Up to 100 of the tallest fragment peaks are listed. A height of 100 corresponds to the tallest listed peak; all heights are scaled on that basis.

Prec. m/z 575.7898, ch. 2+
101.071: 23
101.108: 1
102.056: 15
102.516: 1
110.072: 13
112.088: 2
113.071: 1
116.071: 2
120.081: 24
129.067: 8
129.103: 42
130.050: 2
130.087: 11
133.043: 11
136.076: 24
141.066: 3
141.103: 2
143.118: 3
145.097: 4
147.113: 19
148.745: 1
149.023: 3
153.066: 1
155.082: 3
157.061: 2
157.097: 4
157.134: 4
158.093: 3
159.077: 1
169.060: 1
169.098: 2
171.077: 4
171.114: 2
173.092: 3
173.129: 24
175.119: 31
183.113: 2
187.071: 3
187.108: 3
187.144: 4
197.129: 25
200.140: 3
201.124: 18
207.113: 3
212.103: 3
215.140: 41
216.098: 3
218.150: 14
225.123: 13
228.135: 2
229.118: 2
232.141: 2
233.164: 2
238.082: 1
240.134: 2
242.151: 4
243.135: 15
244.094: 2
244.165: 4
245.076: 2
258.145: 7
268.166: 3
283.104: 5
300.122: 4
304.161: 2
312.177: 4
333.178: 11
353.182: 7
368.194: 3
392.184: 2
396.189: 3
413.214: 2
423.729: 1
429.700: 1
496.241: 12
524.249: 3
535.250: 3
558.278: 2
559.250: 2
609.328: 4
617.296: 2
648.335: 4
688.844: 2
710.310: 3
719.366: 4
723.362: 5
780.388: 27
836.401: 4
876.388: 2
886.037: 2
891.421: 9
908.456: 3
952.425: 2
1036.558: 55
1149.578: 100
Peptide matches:
1. ELQGNLYDAK (very high)
Modifications: none
Elemental formula: C50H79N13O18
Monoisotopic mass: 1149.5666 Da
Error: -1.4 ppm
Explained intensity: 42%
Bond coverage: 8 of 9
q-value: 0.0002
Source protein: Alpha N-terminal protein methyltransferase 1 (Tb06.4M18.660, Q584S3)
Peaks accounted for: y1-H2O (129.103) | a2 (215.140) | y7 (780.388) | immonium Y (136.076) | immonium Q (101.071) | y1 (147.113) | y2-NH3 (201.124) | a1 (102.056) | b2 (243.135) | y2 (218.150) | b2-H2O (225.123) | y4 (496.241) | y1-NH3 (130.087) | y3 (333.178) | y8-NH3 (891.421) | b3-H2O (353.182) | y6 (723.362) | y5 (609.328) | y2-H2O (200.140) | b5-H2O (524.249) | y8 (908.456) | int. LYD (392.184) | int. LQGN (413.214) | immonium K (101.108)

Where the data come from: Derived from Trypanosoma brucei. Experimental condition: material: cells; time: bloodstream form. Digestion of the proteins employed trypsin. Run on Q Exactive. Where isotope peaks gave a fragment's charge, it was converted to its singly charged m/z.